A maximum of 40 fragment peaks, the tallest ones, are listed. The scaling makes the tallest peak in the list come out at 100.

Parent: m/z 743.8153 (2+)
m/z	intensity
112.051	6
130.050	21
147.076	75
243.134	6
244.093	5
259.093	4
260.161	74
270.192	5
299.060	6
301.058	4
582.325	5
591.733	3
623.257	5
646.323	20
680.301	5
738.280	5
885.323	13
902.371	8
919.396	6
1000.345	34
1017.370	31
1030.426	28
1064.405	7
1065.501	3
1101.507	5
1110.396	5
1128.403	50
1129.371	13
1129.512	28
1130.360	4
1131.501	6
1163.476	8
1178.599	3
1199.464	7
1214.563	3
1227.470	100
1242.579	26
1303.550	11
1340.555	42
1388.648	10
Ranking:
1. RIS[Phospho]ADDM[Oxidation]DQVLQ	99%
Mods: phosphorylation on S3 and oxidation on M7 | Elemental formula: C56H96N17O26PS | Theoretical neutral mass: 1485.6171 Da | Backbone bonds with an ion: 8 of 11 | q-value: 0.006 | Order not fixed by the main ion series: R1-I2, S3-D5
Peak labels:
b10: 1227.47
y1: 147.08
y2: 260.16
b9: 1128.40
b11: 1340.56
b8: 1000.35
b9-H3PO4: 1030.43
b11-H3PO4: 1242.58
y1-NH3: 130.05
b7: 885.32
b10-CH4SO: 1163.48
b8-H3PO4: 902.37
b9-CH4SO: 1064.41
y2-NH3: 243.13
b5: 623.26
internal-DQ: 244.09
b6: 738.28
b9-H2O: 1110.40
b2: 270.19

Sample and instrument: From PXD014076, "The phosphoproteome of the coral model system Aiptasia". Organism: Exaiptasia diaphana. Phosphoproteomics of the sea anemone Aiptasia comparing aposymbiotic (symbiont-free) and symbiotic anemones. Sample conditions: material: whole anemones; extract: TiO2 phosphopeptide enrichment after high pH fractionation. Digestion: trypsin. Processing: isotope clusters collapsed and converted to charge 1; other peaks left as measured.